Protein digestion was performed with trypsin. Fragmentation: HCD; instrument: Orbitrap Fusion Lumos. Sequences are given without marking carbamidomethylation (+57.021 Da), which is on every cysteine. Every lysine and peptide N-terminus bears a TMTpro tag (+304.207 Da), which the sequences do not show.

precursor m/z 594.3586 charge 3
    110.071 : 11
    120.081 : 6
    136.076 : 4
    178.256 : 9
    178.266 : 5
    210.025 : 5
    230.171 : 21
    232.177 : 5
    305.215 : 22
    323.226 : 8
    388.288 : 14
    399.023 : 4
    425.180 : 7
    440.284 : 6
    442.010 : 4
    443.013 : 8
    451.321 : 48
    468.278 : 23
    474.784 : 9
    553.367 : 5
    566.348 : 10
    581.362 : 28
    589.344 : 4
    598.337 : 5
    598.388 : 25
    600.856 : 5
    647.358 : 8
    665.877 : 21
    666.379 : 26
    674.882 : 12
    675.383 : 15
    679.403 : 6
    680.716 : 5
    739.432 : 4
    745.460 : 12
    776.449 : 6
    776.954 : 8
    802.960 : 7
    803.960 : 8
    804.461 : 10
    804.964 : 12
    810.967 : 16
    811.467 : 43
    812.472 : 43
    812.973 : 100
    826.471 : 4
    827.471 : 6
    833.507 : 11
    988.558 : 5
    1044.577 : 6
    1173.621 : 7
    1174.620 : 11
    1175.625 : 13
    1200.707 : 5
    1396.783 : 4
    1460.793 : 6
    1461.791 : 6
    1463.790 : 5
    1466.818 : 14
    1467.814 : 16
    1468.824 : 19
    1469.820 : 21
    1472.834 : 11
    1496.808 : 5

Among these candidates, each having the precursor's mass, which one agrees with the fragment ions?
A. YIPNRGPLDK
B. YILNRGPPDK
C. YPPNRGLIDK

A: YIPNRGPLDK. b and y ions with a match: 9 for A, 7 for B and 4 for C.

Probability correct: 0.99
Fragment matches: y1 at 451.321; y2 at 566.348; y5 at 833.507; y8 at 1200.707; y8²⁺ at 600.856; b1 at 468.278; b2 at 581.362; b5²⁺ at 474.784; b9²⁺ at 665.877; b6-NH3 at 988.558; a1 at 440.284; a2 at 553.367; immonium Y at 136.076; tag ion at 305.215; b9²⁺ isotope at 666.379